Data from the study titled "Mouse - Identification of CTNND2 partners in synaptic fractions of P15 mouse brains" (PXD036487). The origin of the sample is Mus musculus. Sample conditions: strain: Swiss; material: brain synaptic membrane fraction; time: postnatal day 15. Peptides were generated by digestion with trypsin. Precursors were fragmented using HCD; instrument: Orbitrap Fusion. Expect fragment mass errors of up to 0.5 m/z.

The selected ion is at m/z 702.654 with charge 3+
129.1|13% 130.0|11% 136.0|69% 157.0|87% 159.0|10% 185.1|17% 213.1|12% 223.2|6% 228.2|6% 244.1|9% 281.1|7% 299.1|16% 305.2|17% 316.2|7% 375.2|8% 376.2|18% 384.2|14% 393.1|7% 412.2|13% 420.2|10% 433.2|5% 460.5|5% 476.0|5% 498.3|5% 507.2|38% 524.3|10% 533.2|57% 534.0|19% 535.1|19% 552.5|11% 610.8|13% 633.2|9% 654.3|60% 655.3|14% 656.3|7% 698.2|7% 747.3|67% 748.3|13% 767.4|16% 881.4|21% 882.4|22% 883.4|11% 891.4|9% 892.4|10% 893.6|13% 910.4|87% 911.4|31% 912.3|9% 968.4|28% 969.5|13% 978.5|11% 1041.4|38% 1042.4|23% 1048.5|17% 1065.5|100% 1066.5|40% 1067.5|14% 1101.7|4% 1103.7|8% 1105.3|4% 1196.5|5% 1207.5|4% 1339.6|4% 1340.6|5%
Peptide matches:
1) KENYPDYMPSNIFSDSAK	very strong
Calculated mass: 2104.9412 Da; Share of listed intensity explained: 66%; Cleavages seen: 10 of 17; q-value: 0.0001; Taxon: Mus musculus; Residues whose order the peaks leave open: K1-D6, S16-K18
Matched peaks:
305.2,y3 +SAK
420.2,y4 +D
507.2,y5 +S
654.3,y6 +F
767.4,y7 +I
384.2,y7++
881.4,y8 +N
968.4,y9 +S
1065.5,y10 +P
533.2,y10++
1196.5,y11 +M
747.3,b6
910.4,b7 +Y
1041.4,b8 +M
1339.6,b11 +PSN
129.1,y1-H2O
1048.5,y10-NH3
524.3,y10-H2O++
1207.5,b10-H2O
882.4,a7
892.4,b7-H2O or b15-H2O++
136.0,immonium Y
655.3,y6 13C
748.3,b6 13C
911.4,b7 13C
969.5,y9 13C
1042.4,b8 13C
1066.5,y10 13C